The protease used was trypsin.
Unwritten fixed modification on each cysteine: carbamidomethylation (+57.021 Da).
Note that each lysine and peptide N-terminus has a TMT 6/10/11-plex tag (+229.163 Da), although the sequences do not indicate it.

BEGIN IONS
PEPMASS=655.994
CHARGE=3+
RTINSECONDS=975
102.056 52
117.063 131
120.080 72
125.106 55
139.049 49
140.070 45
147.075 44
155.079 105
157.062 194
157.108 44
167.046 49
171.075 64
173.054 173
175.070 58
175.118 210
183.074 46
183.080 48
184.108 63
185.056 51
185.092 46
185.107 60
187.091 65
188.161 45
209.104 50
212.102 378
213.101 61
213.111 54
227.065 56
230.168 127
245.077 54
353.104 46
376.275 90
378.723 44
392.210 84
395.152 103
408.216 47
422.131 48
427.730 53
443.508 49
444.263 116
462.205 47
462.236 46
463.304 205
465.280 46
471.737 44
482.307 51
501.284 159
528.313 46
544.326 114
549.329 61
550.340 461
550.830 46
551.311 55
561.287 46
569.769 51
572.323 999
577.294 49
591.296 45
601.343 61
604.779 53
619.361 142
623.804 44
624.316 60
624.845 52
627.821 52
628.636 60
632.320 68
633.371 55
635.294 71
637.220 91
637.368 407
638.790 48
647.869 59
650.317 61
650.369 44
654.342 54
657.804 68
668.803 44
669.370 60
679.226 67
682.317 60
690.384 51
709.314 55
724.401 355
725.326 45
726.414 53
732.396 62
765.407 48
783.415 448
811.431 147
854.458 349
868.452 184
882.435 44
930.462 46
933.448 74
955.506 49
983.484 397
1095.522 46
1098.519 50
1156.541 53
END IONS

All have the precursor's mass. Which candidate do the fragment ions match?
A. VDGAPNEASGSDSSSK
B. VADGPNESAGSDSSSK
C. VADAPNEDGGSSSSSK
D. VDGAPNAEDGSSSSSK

D

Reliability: 99%
Annotation: 376.275 -> y1 | 463.304 -> y2 | 550.340 -> y3 | 637.368 -> y4 | 724.401 -> y5 | 811.431 -> y6 | 868.452 -> y7 | 444.263 -> b2 | 501.284 -> b3 | 572.323 -> b4 | 669.370 -> b5 | 783.415 -> b6 | 854.458 -> b7 | 983.484 -> b8 | 1098.519 -> b9 | 619.361 -> y4-H2O | 765.407 -> b6-H2O | 544.326 -> a4 | 650.317 -> precursor-NH3+++ | 147.075 -> internal SS-CO | 157.062 -> internal SS-H2O | 173.054 -> internal DG | 175.070 -> internal SS | 184.108 -> internal PN-CO | 212.102 -> internal PN | 227.065 -> internal ED-H2O | 245.077 -> internal ED | 230.168 -> intact tag